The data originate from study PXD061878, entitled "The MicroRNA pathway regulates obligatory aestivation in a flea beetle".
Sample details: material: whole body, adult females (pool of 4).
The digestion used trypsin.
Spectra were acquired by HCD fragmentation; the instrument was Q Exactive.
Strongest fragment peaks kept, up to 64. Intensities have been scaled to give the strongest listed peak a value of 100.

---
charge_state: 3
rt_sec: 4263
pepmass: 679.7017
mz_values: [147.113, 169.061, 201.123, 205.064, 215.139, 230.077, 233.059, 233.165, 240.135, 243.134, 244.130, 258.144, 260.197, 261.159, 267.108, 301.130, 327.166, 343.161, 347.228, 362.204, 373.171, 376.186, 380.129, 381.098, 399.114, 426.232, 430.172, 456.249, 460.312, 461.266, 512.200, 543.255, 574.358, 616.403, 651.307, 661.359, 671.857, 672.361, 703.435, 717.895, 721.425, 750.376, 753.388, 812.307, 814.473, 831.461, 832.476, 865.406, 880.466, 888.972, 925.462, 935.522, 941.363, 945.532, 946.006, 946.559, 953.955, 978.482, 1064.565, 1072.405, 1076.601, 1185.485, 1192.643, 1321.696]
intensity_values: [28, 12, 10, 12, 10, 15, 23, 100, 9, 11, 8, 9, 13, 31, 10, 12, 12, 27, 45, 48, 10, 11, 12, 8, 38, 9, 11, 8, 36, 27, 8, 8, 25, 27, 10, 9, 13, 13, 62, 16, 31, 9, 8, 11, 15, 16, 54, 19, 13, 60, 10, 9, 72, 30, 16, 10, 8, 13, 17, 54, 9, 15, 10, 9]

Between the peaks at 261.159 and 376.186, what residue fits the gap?
The match is aspartate (D): gap 115.027, residue mass 115.027.

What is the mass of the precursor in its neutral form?
It is 2036.083 Da, since (m/z − 1.00728) × 3 gives that value.

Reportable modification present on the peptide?
None.

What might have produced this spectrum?
FLDNLLEKEDVFLVSQK (0.99)

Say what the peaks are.
- 147.113: y1 +K
- 362.204: y3 +SQ
- 461.266: y4 +V
- 574.358: y5 +L
- 721.425: y6 +F
- 935.522: y8 +DV
- 1064.565: y9 +E
- 1192.643: y10 +K
- 1321.696: y11 +E
- 661.359: y11^2
- 717.895: y12^2 +L
- 831.461: y14^2 +NL
- 888.972: y15^2 +D
- 261.159: b2 +FL
- 376.186: b3 +D
- 946.006: b16^2
- 258.144: y2-NH3
- 880.466: y15-NH3^2
- 233.165: a2
- 343.161: int LDN
- 373.171: int KED
- 456.249: int LDNL

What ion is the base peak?
The signal at m/z 233.165 is annotated a2: the first 2 residues (FL), charge 1+, minus CO.

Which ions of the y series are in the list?
y1, y3, y4, y5, y6, y8, y9, y10, y11, y12, y14 and y15.

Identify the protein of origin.
NodB homology domain-containing protein (PSYICH_LOCUS761, A0A9P0G6C4), residues 293 to 309.

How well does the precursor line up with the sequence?
Compared with the calculated m/z (679.7016), the error amounts to +0.1 ppm.